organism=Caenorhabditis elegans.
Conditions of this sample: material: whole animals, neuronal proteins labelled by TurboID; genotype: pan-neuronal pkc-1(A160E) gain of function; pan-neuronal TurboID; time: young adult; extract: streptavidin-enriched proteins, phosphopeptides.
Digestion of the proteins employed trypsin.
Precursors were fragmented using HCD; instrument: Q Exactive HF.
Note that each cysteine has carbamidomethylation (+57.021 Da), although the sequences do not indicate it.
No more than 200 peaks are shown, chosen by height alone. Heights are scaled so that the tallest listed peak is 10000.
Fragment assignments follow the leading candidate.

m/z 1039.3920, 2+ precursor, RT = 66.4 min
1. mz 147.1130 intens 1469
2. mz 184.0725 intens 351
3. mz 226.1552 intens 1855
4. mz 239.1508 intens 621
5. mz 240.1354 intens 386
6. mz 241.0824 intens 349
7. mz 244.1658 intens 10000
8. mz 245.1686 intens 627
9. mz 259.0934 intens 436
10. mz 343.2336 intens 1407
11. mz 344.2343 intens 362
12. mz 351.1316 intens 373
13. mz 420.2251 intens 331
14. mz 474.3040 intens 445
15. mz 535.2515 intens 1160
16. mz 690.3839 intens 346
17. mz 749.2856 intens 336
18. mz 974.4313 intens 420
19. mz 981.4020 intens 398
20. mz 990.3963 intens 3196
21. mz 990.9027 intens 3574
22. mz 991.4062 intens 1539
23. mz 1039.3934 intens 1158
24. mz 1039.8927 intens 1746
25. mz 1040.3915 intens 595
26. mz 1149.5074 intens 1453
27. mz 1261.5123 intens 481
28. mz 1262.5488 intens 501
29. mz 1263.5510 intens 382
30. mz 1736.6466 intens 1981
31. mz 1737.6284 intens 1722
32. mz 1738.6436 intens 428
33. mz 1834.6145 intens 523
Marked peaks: 147.1130 [y1 +K], 244.1658 [y2 +P], 343.2336 [y3 +V], 974.4313 [y8], 1261.5123 [y11 +GDD], 420.2251 [b3 +KQY], 535.2515 [b4 +D], 1834.6145 [b15], 226.1552 [y2-H2O], 239.1508 [b2-H2O], 240.1354 [b2-NH3], 1736.6466 [b15-H3PO4], 990.3963 [precursor-H3PO4++], 1039.3934 [precursor++], 241.0824 [internal EE-H2O], 259.0934 [internal EE], 245.1686 [y2 isotope], 344.2343 [y3 isotope], 990.9027 [precursor-H3PO4++ isotope], 991.4062 [precursor-H3PO4++ 2nd isotope], 1039.8927 [precursor++ isotope], 1040.3915 [precursor++ 2nd isotope]
Best candidate: KQYDS[Phospho]DGDDDEEEEVPK
Estimated confidence: 90%
Modifications: phosphorylation on S5; Formula: C81H121N20O42P; Precursor error: +0.5 ppm; Explained intensity: 84%; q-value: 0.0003; Source protein: Nucleolin homolog 1 (nucl-1, O45181); Location: 192-208; Species: Caenorhabditis elegans; Neutral mass: 2076.769 Da; Order not fixed by the main ion series: K1-Y3, S5-D6, G7-D9, D10-E14